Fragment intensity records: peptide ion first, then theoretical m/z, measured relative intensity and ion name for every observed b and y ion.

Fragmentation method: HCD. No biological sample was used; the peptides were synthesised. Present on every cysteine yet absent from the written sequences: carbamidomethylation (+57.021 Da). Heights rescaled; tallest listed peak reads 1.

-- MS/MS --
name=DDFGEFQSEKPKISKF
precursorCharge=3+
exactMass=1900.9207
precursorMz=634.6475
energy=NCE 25
{166.086, 0.06}(y1) {231.061, 0.27}(b2) {360.226, 0.02}(y6^2+)
{378.130, 0.07}(b3) {381.213, 0.02}(y3) {424.274, 0.04}(y7^2+)
{435.151, 0.05}(b4) {532.311, 0.05}(y9^2+) {564.194, 0.04}(b5)
{669.874, 0.33}(y11^2+) {719.445, 0.04}(y6) {734.396, 0.17}(y12^2+)
{762.906, 1.00}(y13^2+) {836.441, 0.55}(y14^2+) {847.540, 0.01}(y7)
{868.928, 0.06}(b15^2+) {893.954, 0.02}(y15^2+) {1063.615, 0.01}(y9)

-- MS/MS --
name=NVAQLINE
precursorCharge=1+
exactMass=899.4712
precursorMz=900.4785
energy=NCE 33
{214.119, 1.00}(b2) {262.103, 0.22}(y2) {285.156, 0.52}(b3)
{375.187, 0.05}(y3) {413.214, 0.82}(b4) {526.298, 0.87}(b5)
{639.382, 0.18}(b6)

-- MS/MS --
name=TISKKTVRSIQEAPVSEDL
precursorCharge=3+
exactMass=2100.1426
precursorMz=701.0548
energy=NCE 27
{132.102, 0.24}(y1) {215.139, 0.05}(b2) {247.129, 0.46}(y2)
{376.171, 0.03}(y3) {463.203, 0.06}(y4) {557.851, 0.02}(b10^2+)
{558.361, 0.02}(b5) {621.880, 0.07}(b11^2+) {659.325, 0.08}(y6)
{686.401, 0.17}(b12^2+) {721.920, 1.00}(b13^2+) {770.446, 0.23}(b14^2+)
{819.981, 0.87}(b15^2+) {863.497, 0.28}(b16^2+) {928.018, 0.33}(b17^2+)
{985.531, 0.42}(b18^2+) {1114.694, 0.02}(b10) {1371.795, 0.01}(b12)
{1442.833, 0.08}(b13)

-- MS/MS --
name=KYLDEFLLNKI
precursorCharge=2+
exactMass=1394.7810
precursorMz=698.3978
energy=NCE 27
{132.102, 0.11}(y1) {260.197, 0.78}(y2) {292.166, 0.35}(b2)
{374.240, 0.70}(y3) {405.250, 0.30}(b3) {487.324, 0.41}(y4)
{520.277, 0.49}(b4) {600.408, 0.22}(y5) {632.850, 0.97}(b10^2+)
{649.319, 0.27}(b5) {747.476, 0.22}(y6) {796.388, 0.35}(b6)
{876.519, 0.35}(y7) {909.472, 0.84}(b7) {991.546, 0.41}(y8)
{1022.556, 1.00}(b8) {1104.630, 0.70}(y9) {1136.599, 0.73}(b9)
{1264.694, 0.11}(b10) {1267.693, 0.70}(y10)

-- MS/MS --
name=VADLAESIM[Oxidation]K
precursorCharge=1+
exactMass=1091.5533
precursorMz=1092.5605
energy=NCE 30
{286.140, 0.66}(b3) {294.148, 0.83}(y2) {399.224, 0.36}(b4)
{407.232, 0.56}(y3) {470.261, 0.63}(b5) {494.264, 1.00}(y4)
{599.304, 0.55}(b6) {623.307, 0.46}(y5) {686.336, 0.53}(b7)
{694.344, 0.40}(y6) {799.420, 0.35}(b8)

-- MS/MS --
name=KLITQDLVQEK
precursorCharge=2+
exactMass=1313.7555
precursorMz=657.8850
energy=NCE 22
{147.113, 0.25}(y1) {242.186, 0.43}(b2) {276.155, 0.30}(y2)
{355.270, 0.54}(b3) {404.214, 0.33}(y3) {456.318, 0.17}(b4)
{503.282, 0.11}(y4) {520.311, 0.04}(b9^2+) {537.295, 0.05}(y9^2+)
{584.377, 0.16}(b5) {584.832, 0.11}(b10^2+) {593.838, 0.16}(y10^2+)
{616.366, 0.51}(y5) {699.404, 0.46}(b6) {731.393, 0.25}(y6)
{812.488, 0.17}(b7) {859.452, 0.20}(y7) {911.556, 0.36}(b8)
{960.500, 0.92}(y8) {1039.615, 0.24}(b9) {1073.584, 1.00}(y9)
{1168.657, 0.24}(b10) {1186.668, 0.67}(y10)

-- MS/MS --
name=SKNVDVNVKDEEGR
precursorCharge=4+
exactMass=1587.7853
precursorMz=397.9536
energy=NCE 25
{175.119, 0.03}(y1) {215.126, 0.01}(b4^2+) {216.134, 0.12}(b2)
{232.140, 0.18}(y2) {272.640, 0.19}(b5^2+) {322.174, 0.01}(b6^2+)
{330.177, 0.09}(b3) {349.181, 0.02}(y9^3+) {361.183, 0.08}(y3)
{367.177, 0.30}(y6^2+) {416.712, 0.34}(y7^2+) {429.246, 0.14}(b4)
{473.733, 1.00}(y8^2+) {490.226, 0.11}(y4) {501.258, 0.03}(y13^3+)
{523.267, 0.36}(y9^2+) {544.273, 0.72}(b5) {580.781, 0.13}(y10^2+)
{605.253, 0.46}(y5) {643.341, 0.05}(b6) {733.348, 0.27}(y6)
{832.416, 0.04}(y7)

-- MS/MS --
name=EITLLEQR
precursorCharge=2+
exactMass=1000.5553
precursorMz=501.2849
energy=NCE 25
{175.119, 0.05}(y1) {243.134, 0.24}(b2) {273.156, 0.02}(y4^2+)
{303.178, 0.23}(y2) {329.698, 0.06}(y5^2+) {344.182, 0.09}(b3)
{380.222, 0.16}(y6^2+) {432.220, 0.69}(y3) {436.764, 0.01}(y7^2+)
{457.266, 0.05}(b4) {545.304, 1.00}(y4) {658.388, 0.33}(y5)
{759.436, 0.78}(y6)

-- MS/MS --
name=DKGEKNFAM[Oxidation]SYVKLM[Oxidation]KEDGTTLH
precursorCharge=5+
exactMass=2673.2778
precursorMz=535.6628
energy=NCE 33
{156.077, 1.00}(y1) {244.129, 0.08}(b2) {269.161, 0.09}(y2)
{301.151, 0.02}(b3) {336.669, 0.03}(b6^2+) {370.208, 0.07}(y3)
{410.203, 0.02}(b7^2+) {430.193, 0.06}(b4) {445.722, 0.02}(b8^2+)
{450.725, 0.03}(y8^2+) {463.247, 0.02}(y12^3+) {471.256, 0.04}(y4)
{517.601, 0.02}(y13^3+) {524.242, 0.05}(y9^2+) {528.278, 0.13}(y5)
{546.612, 0.03}(y14^3+) {558.288, 0.08}(b5) {562.756, 0.04}(b10^2+)
{580.784, 0.08}(y10^2+) {595.623, 0.04}(y15^3+) {619.302, 0.05}(y16^3+)
{643.305, 0.10}(y6) {644.832, 0.08}(y11^2+) {668.325, 0.03}(y17^3+)
{694.366, 0.05}(y12^2+) {706.340, 0.01}(y18^3+) {772.347, 0.03}(y7)
{775.898, 0.02}(y13^2+) {819.414, 0.07}(y14^2+) {892.932, 0.01}(y15^2+)
{900.442, 0.02}(y8)

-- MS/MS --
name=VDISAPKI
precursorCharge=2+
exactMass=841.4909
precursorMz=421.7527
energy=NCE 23
{132.102, 0.05}(y1) {215.103, 0.67}(b2) {260.197, 0.04}(y2)
{314.705, 0.25}(y6^2+) {328.187, 0.12}(b3) {356.205, 0.01}(b7^2+)
{357.250, 0.45}(y3) {415.219, 0.05}(b4) {428.287, 0.26}(y4)
{486.256, 0.03}(b5) {515.319, 1.00}(y5) {628.403, 0.94}(y6)
{743.430, 0.68}(y7)

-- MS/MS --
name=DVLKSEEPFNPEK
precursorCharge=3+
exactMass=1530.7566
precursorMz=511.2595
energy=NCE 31
{147.113, 0.10}(y1) {187.108, 1.00}(y3^2+) {215.103, 0.23}(b2)
{244.129, 0.01}(y4^2+) {276.155, 0.02}(y2) {328.187, 0.03}(b3)
{366.190, 0.39}(y6^2+) {373.208, 0.30}(y3) {456.282, 0.01}(b4)
{487.251, 0.20}(y4) {543.314, 0.02}(b5) {602.796, 0.10}(y10^2+)
{634.320, 0.15}(y5) {659.338, 0.20}(y11^2+) {672.356, 0.08}(b6)
{708.872, 0.01}(y12^2+) {731.372, 0.41}(y6) {801.399, 0.14}(b7)
{860.415, 0.03}(y7) {989.457, 0.02}(y8) {1076.490, 0.15}(y9)